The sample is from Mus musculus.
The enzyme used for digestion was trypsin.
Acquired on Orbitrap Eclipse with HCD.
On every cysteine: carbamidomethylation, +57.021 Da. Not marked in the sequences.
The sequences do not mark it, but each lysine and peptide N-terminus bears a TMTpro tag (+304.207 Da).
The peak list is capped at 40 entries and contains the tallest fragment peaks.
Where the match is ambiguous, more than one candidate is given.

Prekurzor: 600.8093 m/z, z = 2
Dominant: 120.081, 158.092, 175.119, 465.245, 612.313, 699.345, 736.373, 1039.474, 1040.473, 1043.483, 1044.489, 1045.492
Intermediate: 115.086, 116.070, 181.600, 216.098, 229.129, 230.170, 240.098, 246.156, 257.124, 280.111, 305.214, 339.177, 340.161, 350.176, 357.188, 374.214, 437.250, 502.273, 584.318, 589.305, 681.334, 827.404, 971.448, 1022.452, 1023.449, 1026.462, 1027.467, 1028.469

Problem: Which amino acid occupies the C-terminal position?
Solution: Arginine, i.e. R.

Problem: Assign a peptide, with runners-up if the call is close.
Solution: CFSQQAR
Certainty: almost certain

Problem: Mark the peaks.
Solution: 175.119 (y1), 465.245 (b1), 158.092 (y1-NH3), 612.313 (b2), 120.081 (imm. F), 736.373 (y6), 699.345 (b3), 827.404 (b4), 246.156 (y2), 374.214 (y3), 584.318 (a2), 589.305 (y5), 229.129 (y2-NH3), 305.214 (intact tag), 357.188 (y3-NH3), 502.273 (y4), 437.250 (a1), 681.334 (b3-H2O)

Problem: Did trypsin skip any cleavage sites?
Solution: No.

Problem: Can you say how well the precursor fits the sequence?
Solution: The m/z should be 600.8094 in theory, so the error is -0.1 ppm.

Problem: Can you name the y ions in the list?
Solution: y1, y2, y3, y4, y5 and y6.

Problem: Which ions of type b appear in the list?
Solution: b1, b2, b3 and b4.